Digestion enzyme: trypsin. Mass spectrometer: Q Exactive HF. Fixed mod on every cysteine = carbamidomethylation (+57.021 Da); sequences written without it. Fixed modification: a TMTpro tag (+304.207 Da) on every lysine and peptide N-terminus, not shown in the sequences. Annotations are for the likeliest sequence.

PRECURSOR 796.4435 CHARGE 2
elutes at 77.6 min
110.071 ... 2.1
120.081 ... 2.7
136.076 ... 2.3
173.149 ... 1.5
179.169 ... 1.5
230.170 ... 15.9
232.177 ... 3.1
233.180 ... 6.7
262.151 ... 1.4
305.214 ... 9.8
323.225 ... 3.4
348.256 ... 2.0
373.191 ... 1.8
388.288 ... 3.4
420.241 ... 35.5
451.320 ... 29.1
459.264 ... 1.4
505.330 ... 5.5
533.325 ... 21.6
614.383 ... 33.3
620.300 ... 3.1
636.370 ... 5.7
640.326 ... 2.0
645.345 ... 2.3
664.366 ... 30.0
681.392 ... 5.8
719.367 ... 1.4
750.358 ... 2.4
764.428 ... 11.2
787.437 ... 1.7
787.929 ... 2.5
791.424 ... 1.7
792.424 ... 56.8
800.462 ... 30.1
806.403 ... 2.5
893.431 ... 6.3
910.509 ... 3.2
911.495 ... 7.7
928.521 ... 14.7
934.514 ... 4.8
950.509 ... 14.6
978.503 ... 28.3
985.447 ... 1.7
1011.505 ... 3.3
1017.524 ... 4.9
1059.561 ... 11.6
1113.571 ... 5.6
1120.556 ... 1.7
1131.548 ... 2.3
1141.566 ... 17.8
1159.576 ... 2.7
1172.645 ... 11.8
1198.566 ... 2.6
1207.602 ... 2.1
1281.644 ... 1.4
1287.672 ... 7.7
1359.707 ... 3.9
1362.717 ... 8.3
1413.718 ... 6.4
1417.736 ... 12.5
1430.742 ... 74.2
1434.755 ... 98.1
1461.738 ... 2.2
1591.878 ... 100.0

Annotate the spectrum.
136.076 -> immonium Y | 305.214 -> intact tag | 373.191 -> internal-LMQ | 420.241 -> b1 | 451.320 -> y1 | 505.330 -> a2 | 533.325 -> b2 | 614.383 -> y2 | 636.370 -> a3 | 664.366 -> b3 | 764.428 -> a4 | 787.437 -> precursor-H2O^2+ | 787.929 -> precursor-NH3^2+ | 792.424 -> b4 | 800.462 -> y3 | 910.509 -> y4-H2O | 911.495 -> y4-NH3 | 928.521 -> y4 | 950.509 -> a5 | 978.503 -> b5 | 1059.561 -> y5 | 1113.571 -> a6 | 1141.566 -> b6 | 1172.645 -> y6 | 1591.878 -> precursor

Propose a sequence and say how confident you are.
DLMQWYK [near certain]

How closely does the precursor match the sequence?
The deviation from the calculated m/z of 796.4435 is -0.1 ppm.

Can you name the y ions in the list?
y1, y2, y3, y4, y5 and y6.

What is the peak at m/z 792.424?
The ion b4 accounts for m/z 792.424: the first 4 residues (DLMQ), charge 1+.

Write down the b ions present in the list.
b1, b2, b3, b4, b5 and b6.